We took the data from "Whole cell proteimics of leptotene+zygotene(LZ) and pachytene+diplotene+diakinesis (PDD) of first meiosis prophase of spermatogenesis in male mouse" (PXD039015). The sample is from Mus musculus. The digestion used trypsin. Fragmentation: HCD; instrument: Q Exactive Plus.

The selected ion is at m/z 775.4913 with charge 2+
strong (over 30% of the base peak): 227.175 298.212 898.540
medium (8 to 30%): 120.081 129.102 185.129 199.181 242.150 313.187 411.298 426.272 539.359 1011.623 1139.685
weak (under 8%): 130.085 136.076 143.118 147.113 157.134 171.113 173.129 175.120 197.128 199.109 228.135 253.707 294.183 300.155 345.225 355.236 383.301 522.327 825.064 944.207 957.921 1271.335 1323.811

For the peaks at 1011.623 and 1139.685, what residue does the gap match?
For a gap of 128.062, the match is glutamine (Q), with residue mass 128.059.

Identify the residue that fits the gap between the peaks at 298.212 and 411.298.
gap=113.086; residue=leucine or isoleucine (L/I); residue mass=113.084

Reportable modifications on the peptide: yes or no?
Negative.

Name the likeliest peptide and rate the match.
LIALQIPLLTEGIR
Match confidence: near certain, 99%
Alternative assignments: -

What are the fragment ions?
143.118,int. GI-CO
157.134,int. IA-CO
171.113,int. GI
175.120,y1
185.129,int. IA
199.181,a2
227.175,b2
242.150,int. LQ
298.212,b3
300.155,int. EGI
313.187,int. ALQ
345.225,y3
355.236,int. LQI
383.301,a4
411.298,b4
426.272,int. IALQ
522.327,b5-NH3
539.359,b5
898.540,y8
1011.623,y9
1139.685,y10
1323.811,y12